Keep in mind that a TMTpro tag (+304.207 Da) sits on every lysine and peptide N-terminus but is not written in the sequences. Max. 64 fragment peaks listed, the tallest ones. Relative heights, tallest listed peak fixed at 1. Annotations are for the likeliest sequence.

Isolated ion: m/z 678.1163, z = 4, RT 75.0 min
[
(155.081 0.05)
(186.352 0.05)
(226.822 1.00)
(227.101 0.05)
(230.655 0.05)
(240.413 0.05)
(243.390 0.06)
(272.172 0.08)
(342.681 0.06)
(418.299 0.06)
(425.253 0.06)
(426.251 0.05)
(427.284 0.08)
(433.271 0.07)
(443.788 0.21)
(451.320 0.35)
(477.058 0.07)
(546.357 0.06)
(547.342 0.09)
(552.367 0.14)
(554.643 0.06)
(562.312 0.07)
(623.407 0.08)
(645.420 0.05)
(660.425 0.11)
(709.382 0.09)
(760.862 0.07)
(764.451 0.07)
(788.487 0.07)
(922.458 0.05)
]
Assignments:
m/z 451.32: y_1 +K
m/z 552.37: y_2 +T
m/z 623.41: y_3 +A
m/z 425.25: y_5(2+) +PE
m/z 418.30: b_1 +I
m/z 547.34: b_2 +E
m/z 660.43: b_3 +I
m/z 788.49: b_4 +Q
First choice: IEIQDDGTINIASADPEATK
Certainty: very likely
Calculated mass: 2708.4366 Da | Protein: Polyribonucleotide nucleotidyltransferase (pnp, Q6MMS2) | Organism: Bdellovibrio bacteriovorus | Measured neutral mass: 2708.436 Da | Residues whose order the peaks leave open: D5-D15, P16-E17

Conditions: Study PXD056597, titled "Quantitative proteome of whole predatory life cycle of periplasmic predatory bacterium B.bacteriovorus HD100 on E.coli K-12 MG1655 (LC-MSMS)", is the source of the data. Sample: Bdellovibrio bacteriovorus HD100. Sample details: strain: HD100 and K-12 MG1655; material: cell pellet; genotype: wild type; medium: Ca/HEPES buffer. Enzyme used for proteolysis: trypsin. Instrument | Orbitrap Fusion Lumos.